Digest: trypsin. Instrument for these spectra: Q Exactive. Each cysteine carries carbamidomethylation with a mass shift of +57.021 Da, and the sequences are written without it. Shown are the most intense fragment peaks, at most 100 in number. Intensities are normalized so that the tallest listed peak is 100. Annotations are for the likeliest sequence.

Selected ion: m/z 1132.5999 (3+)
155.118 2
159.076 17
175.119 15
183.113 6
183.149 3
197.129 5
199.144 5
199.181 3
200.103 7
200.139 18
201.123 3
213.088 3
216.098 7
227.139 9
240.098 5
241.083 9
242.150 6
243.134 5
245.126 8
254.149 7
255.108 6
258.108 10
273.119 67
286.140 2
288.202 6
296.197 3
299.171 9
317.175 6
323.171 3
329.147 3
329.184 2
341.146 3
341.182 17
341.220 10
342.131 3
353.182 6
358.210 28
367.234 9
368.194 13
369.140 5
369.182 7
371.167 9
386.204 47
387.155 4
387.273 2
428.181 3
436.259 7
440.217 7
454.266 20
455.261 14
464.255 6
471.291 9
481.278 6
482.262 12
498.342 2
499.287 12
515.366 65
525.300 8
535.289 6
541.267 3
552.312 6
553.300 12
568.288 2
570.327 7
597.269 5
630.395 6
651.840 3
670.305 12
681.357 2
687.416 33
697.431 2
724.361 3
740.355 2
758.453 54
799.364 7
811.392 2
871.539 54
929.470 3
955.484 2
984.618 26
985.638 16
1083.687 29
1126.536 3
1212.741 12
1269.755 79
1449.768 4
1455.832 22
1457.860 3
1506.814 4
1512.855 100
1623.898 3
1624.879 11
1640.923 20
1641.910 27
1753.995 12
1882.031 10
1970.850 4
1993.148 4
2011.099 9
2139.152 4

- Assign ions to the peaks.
  159.076 b2; 175.119 y1; 200.103 int(AQ); 216.098 int(SQ); 240.098 int(QE-H2O); 242.150 int(QL); 243.134 int(LE); 245.126 a3; 255.108 b3-H2O; 258.108 int(QE); 273.119 b3; 286.140 int(GEV); 288.202 y2; 299.171 int(ANL); 329.147 int(AQE); 329.184 int(SQL); 341.220 int(NLL); 358.210 a4; 368.194 b4-H2O; 369.182 b4-NH3; 386.204 b4; 387.273 y3; 471.291 a5; 481.278 b5-H2O; 482.262 b5-NH3; 498.342 y4-NH3; 499.287 b5; 515.366 y4; 552.312 b6-H2O; 553.300 b6-NH3; 570.327 b6; 630.395 y5; 681.357 b7-NH3; 687.416 y6; 758.453 y7; 871.539 y8; 984.618 y9; 1083.687 y10; 1126.536 b11-NH3; 1212.741 y11; 1269.755 y12; 1455.832 y13; 1512.855 y14; 1623.898 y15-NH3; 1640.923 y15; 1753.995 y16; 2011.099 y18

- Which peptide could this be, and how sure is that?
  SANLLAQETSQLEEQLQGWGEVILAGDKVLR [secure, 99%]